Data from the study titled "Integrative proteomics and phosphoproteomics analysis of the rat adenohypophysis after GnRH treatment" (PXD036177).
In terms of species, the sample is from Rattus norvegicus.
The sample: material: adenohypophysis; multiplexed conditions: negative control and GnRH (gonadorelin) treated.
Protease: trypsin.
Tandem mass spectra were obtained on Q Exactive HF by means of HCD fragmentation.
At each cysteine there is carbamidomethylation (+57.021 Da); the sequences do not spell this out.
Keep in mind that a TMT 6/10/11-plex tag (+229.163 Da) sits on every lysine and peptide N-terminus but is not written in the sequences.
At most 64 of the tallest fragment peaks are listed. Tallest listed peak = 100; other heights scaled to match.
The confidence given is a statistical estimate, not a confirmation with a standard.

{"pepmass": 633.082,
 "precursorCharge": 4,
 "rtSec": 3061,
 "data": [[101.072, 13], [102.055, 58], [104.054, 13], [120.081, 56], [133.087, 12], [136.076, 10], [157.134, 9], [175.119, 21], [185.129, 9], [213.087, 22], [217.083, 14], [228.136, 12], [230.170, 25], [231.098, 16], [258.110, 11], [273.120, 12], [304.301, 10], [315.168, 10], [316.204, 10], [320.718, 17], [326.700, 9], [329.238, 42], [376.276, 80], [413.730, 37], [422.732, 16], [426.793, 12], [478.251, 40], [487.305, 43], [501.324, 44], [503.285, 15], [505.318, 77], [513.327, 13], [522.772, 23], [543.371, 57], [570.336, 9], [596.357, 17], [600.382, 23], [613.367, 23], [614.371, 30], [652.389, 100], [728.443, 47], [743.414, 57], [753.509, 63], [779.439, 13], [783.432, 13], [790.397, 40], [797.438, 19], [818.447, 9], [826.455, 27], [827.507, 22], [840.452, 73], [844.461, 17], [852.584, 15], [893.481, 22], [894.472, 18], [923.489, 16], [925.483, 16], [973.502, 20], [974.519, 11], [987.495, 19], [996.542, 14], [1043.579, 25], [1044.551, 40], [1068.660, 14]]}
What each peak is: E immonium = 102.055, M immonium = 104.054, F immonium = 120.081, internal AL-CO = 157.134, internal AL = 185.129, internal TE-H2O = 213.087, internal NL = 228.136, whole tag = 230.170, internal TE = 231.098, internal ASN = 273.120, internal SNL = 315.168, y(3)++ = 326.700, b(1) = 329.238, y(1) = 376.276, y(2)-H2O = 487.305, y(2) = 505.318, b(3) = 513.327, b(4)-H2O = 596.357, b(4) = 614.371, y(3) = 652.389, b(5) = 743.414, y(4) = 783.432, b(6)-H2O = 826.455, y(5) = 840.452, b(6) = 844.461, y(6)-CH4SO = 923.489, b(7) = 973.502, y(6) = 987.495, b(8) = 1044.551
Sequences that fit:
* VPSTETEALASNLM[Oxidation]GMFEK (confidence 99%)
Chemical formula: C104[13C]8H183N23[15N]2O36S2
Calculated monoisotopic mass: 2528.2908 Da
Cleavages seen: 13 of 18
Source protein: Rab GDP dissociation inhibitor alpha (Gdi1, P50398)
Position in protein: 119-137
Species: Rattus norvegicus
Residues whose order the peaks leave open: P2-S3, L9-L13
Looks chimeric with: ITVPLVSEVQIAQLR/3 at m/z 632.39, with y(1) = 175.119, b(3) = 543.371, y(5) = 600.382, y(6) = 728.443, b(5) = 753.509, y(7) = 827.507